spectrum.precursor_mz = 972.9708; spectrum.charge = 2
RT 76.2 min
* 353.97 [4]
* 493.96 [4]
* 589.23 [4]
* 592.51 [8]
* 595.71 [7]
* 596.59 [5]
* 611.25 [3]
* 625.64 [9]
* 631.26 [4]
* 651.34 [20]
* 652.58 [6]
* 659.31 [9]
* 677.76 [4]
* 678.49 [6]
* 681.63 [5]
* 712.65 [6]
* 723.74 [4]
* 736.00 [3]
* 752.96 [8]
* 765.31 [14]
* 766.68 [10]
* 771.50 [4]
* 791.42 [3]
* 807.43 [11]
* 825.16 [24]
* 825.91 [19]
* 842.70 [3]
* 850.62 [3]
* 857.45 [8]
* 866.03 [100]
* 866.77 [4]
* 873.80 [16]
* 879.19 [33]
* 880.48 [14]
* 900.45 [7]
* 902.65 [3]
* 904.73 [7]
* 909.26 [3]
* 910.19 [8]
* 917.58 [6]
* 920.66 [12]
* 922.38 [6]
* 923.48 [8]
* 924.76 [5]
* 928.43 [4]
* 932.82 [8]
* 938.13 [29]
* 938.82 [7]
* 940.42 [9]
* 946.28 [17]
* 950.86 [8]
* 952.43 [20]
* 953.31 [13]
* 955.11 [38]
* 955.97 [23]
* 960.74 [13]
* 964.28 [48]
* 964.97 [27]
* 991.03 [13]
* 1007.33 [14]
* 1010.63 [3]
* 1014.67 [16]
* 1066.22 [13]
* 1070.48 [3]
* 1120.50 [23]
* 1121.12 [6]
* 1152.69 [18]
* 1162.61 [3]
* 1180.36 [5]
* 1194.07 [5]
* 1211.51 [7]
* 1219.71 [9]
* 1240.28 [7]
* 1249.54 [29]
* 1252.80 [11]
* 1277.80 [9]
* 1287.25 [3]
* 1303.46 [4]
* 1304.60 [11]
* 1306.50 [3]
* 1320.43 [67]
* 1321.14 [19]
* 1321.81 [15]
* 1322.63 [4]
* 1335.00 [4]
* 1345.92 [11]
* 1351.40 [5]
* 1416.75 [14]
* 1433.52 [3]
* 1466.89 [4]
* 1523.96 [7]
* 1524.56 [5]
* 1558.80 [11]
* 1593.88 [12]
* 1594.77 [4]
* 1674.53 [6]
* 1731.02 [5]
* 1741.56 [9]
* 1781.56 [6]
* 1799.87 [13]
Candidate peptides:
- LTPEAIAEIQNNGDGSMGK (very high, 99%)
Modifications: none
Molecular formula: C80H133N23O31S
Precursor mass error: +0.6 ppm
Share of listed intensity explained: 36%
From protein: Uncharacterized protein (CPZ25_018520, A0A4P9CER1)
Residues: 227-245
Taxon: Eubacterium maltosivorans
Precursor neutral mass: 1943.927 Da
Stretches of unproven order: L1-T2, P3-E4, G13-M17, G18-K19
What each peak is: 651.34 (y7); 678.49 (b7-H2O); 752.96 (y15^2); 765.31 (y8); 807.43 (b8-H2O); 825.16 (b8); 866.03 (y17^2); 879.19 (y9); 964.28 (prec-H2O^2); 1007.33 (y10); 1120.50 (y11); 1162.61 (b11-H2O); 1249.54 (y12); 1303.46 (y13-NH3); 1320.43 (y13); 1433.52 (y14); 1741.56 (b17)

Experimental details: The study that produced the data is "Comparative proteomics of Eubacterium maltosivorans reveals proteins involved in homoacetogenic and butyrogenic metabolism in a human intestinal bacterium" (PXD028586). The sample was prepared from Eubacterium maltosivorans. Recorded for this sample: material: cells; time: late exponential phase. The enzyme used for digestion was trypsin. Spectra were recorded on LTQ Orbitrap using CID fragmentation. Low-resolution MS/MS; allow 0.5 m/z on fragment masses.